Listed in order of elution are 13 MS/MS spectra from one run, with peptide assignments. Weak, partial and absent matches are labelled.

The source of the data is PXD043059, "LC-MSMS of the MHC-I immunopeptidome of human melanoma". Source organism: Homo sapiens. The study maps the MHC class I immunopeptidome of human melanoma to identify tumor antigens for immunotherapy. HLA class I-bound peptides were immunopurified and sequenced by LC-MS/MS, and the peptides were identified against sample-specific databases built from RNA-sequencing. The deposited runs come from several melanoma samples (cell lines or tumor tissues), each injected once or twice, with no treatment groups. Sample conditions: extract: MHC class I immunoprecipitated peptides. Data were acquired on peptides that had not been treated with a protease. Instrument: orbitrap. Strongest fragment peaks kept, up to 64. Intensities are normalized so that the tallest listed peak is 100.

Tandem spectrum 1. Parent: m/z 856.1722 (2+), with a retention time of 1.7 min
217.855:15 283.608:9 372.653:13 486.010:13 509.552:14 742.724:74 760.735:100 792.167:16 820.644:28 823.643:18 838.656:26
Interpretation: no peptide assigned

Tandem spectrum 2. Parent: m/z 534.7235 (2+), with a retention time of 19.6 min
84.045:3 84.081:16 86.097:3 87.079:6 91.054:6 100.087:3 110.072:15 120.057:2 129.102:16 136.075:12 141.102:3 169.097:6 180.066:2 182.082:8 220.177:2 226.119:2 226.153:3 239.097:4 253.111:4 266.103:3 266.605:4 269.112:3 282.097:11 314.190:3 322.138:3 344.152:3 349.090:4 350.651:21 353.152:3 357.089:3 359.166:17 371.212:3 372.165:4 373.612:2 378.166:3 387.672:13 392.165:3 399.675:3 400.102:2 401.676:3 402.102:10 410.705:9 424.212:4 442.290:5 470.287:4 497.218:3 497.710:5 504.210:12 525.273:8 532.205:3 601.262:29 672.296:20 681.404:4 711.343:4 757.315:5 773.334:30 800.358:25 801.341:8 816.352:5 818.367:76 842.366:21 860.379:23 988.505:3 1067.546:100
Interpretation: not identified

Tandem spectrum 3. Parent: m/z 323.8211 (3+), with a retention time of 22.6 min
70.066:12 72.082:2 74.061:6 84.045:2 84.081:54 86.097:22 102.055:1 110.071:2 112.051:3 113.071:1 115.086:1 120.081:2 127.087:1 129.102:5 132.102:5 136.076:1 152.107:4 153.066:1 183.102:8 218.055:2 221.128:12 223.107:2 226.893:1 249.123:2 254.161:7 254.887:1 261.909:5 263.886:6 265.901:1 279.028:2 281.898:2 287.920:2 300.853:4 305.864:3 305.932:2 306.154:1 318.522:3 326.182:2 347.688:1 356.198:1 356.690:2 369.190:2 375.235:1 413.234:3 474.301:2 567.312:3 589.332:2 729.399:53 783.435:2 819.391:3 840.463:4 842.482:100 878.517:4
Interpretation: no peptide assigned

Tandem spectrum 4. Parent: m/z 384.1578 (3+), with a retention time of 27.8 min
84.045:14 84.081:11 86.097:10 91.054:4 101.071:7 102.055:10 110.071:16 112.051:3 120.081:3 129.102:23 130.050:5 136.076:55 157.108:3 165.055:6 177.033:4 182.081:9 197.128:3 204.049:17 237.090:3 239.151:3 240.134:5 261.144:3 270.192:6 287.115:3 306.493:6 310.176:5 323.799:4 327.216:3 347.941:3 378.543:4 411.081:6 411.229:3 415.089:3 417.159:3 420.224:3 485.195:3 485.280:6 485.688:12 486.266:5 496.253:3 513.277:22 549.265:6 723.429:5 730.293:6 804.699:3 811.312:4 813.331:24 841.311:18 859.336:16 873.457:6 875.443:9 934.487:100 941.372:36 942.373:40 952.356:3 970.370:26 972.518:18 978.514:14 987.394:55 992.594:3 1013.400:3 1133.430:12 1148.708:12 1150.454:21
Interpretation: no confident match

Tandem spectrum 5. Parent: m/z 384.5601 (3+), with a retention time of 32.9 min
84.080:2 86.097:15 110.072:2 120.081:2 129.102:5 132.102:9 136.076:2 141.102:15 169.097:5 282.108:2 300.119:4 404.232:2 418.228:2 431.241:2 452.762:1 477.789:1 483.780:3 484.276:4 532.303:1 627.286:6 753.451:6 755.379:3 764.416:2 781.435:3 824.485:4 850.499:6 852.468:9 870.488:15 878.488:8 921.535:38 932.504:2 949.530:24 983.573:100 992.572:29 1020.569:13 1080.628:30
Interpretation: APLPQLVTEAL (prob. 0.85); alternatively something else (prob. 0.15)
Assigned peaks:
- 86.097: L/I immonium
- 132.102: y1
- 141.102: a2
- 169.097: b2
- 532.303: y5
- 852.468: y8-H2O
- 870.488: y8
- 921.535: a9
- 932.504: b9-NH3
- 949.530: b9
- 983.573: y9
- 992.572: a10
- 1020.569: b10
- 1080.628: y10

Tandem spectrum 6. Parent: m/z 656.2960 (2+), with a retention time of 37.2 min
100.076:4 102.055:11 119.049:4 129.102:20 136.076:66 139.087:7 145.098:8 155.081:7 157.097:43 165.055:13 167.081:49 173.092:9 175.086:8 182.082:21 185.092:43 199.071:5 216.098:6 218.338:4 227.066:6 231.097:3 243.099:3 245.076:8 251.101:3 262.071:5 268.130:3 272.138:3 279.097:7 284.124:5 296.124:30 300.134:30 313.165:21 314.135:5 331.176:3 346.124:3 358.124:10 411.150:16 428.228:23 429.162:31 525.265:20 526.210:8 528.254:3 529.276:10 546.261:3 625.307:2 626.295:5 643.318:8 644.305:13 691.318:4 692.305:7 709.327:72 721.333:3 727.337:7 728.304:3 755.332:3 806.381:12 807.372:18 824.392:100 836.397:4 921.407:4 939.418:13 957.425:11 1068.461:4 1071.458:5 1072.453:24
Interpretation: no confident match

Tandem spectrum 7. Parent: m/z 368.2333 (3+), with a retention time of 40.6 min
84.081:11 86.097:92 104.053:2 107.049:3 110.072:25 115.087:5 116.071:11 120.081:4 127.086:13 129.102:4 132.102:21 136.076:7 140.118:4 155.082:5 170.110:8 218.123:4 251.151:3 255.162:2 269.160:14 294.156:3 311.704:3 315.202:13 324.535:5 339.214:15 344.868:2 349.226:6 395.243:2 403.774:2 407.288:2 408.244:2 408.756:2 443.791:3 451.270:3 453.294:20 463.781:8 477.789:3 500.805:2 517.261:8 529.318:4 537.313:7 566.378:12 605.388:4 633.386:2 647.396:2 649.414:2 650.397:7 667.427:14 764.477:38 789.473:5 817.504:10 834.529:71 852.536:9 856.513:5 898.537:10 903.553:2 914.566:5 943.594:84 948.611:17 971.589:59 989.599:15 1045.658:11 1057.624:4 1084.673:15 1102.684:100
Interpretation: LISHKRVHL (prob. 0.80); alternatively something else (prob. 0.20)
Assigned peaks:
- 84.081: K-NH3 immonium
- 86.097: L/I immonium
- 110.072: H immonium
- 132.102: y1
- 251.151: y2-H2O
- 269.160: y2
- 395.243: y6^2
- 451.270: b4
- 477.789: b8-NH3^2
- 817.504: b7-NH3
- 834.529: b7
- 943.594: a8
- 971.589: b8
- 989.599: y8
- 1102.684: precursor

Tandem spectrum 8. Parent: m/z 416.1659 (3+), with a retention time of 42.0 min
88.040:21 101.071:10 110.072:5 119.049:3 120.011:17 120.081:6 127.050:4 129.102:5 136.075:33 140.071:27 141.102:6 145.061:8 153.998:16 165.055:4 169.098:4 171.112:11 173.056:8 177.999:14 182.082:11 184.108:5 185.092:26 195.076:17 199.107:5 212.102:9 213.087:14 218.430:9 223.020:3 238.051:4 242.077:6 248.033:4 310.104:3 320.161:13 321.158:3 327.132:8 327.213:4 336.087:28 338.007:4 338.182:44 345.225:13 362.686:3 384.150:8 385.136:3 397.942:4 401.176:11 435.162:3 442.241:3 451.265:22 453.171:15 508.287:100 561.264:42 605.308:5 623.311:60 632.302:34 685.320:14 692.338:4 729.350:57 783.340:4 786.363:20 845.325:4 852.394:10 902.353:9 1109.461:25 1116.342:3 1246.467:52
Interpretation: unidentified

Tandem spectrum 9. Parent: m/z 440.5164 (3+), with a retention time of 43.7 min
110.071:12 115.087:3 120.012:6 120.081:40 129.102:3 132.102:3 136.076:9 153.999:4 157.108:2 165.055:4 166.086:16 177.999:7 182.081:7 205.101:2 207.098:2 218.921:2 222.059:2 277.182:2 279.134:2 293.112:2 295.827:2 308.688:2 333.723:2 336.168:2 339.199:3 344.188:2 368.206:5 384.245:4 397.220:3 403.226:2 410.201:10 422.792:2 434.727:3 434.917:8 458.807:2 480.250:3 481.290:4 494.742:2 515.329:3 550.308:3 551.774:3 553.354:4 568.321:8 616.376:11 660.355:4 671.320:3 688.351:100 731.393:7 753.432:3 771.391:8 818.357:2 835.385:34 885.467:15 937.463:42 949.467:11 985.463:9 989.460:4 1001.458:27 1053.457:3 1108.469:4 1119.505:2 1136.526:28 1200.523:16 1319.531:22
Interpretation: no reliable match

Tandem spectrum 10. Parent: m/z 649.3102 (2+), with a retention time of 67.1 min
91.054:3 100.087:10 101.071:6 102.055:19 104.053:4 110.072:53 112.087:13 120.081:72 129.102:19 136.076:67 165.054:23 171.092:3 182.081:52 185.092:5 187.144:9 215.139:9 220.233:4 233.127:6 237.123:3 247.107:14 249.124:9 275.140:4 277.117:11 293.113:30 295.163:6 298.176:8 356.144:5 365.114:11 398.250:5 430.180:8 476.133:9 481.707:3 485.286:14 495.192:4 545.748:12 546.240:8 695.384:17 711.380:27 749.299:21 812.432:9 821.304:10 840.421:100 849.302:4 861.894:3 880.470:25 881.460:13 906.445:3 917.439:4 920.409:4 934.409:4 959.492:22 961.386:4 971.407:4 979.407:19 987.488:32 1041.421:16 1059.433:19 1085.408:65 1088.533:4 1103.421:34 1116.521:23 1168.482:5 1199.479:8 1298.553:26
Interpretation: RQISPEEFEY (prob. 0.90)
Assigned peaks:
- 101.071: Q immonium
- 102.055: E immonium
- 112.087: R-NH3 immonium
- 120.081: F immonium
- 136.076: Y immonium
- 182.081: y1
- 293.113: y2-H2O
- 298.176: int. ISP
- 356.144: int. PEE
- 398.250: b3
- 485.286: b4
- 711.380: b6
- 840.421: b7
- 959.492: a8
- 987.488: b8
- 1088.533: a9
- 1116.521: b9

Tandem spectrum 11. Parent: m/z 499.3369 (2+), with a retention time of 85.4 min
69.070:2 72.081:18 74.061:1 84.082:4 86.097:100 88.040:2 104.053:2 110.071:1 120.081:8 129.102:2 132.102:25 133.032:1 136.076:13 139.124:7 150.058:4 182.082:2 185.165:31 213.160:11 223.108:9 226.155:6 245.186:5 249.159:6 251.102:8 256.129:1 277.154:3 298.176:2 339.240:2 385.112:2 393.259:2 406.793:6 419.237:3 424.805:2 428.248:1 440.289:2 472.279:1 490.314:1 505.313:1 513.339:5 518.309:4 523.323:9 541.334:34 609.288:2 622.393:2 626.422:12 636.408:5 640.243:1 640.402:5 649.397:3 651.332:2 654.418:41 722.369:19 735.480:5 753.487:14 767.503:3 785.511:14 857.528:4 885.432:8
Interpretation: VLGLGTLVLL (prob. 0.85); alternatively something else (prob. 0.15)
Assigned peaks:
- 72.081: V immonium
- 74.061: T immonium
- 86.097: L/I immonium
- 132.102: y1
- 185.165: a2
- 213.160: b2
- 245.186: y2
- 440.289: b5
- 513.339: a6
- 523.323: b6-H2O
- 541.334: b6
- 626.422: a7
- 636.408: b7-H2O
- 654.418: b7
- 735.480: b8-H2O
- 753.487: b8
- 767.503: y8-H2O
- 785.511: y8

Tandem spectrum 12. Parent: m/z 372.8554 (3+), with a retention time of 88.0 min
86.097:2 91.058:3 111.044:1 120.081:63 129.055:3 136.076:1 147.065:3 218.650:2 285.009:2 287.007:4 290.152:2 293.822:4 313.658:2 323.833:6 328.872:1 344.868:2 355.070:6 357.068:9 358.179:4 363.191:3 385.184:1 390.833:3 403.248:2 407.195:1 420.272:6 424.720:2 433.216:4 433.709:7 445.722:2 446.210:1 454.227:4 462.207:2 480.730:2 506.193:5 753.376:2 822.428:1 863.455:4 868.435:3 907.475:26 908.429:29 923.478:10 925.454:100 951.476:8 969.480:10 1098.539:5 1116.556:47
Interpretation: no peptide assigned

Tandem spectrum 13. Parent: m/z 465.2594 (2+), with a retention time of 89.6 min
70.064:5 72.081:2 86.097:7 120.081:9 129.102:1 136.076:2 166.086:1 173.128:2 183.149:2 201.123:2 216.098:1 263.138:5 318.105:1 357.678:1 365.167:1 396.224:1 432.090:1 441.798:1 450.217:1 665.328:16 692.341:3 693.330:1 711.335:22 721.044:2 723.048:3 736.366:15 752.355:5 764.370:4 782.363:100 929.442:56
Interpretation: no reliable match